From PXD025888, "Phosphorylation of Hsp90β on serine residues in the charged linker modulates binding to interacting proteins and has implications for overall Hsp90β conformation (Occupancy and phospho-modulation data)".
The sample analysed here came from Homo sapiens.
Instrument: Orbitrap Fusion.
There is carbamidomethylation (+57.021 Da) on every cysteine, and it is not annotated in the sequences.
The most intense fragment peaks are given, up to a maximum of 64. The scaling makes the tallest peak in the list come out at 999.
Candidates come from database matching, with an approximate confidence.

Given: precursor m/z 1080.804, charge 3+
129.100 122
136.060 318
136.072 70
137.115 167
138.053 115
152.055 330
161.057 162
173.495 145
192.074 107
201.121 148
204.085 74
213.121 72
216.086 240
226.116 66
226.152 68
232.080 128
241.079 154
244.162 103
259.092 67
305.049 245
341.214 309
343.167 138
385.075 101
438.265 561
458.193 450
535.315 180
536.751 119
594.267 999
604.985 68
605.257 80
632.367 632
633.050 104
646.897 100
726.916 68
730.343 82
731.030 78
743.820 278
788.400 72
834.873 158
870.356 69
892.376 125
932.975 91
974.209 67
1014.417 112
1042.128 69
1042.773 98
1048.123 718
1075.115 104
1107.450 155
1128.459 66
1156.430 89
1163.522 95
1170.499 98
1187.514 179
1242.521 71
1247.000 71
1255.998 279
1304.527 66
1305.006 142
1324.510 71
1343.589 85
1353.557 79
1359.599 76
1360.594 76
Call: RADDFPVRDDPSDVT[Phospho]DEDEGPAEPPPPPK 90% or RADDFPVRDDPS[Phospho]DVTDEDEGPAEPPPPPK 10%
Modified residues: phosphorylation on T15
Molecular formula: C135H203N36O55P
Intensity explained: 60%
Bonds covered: 12 of 28
From protein: Rab-like protein 6 (RABL6, Q3YEC7)
Species: Homo sapiens
Precursor neutral mass: 3239.390 Da
What each peak is, taking the likeliest candidate:
129.100,y1-H2O
226.116,GPA internal
226.152,y2-H2O
244.162,y2
341.214,y3
343.167,b3
438.265,y4
458.193,b4
535.315,y5
536.751,b9++
594.267,b10++
605.257,b5
632.367,y6
743.820,b13++
834.873,b15-H3PO4++
892.376,b16-H3PO4++
1014.417,b18-H3PO4++
1048.123,parent-H3PO4+++
1075.115,parent-NH3+++
1107.450,b20-H3PO4++
1156.430,b20++
1170.499,b10-NH3
1187.514,b10
1255.998,b23-H3PO4++
1304.527,b24-H3PO4++
1305.006,b23++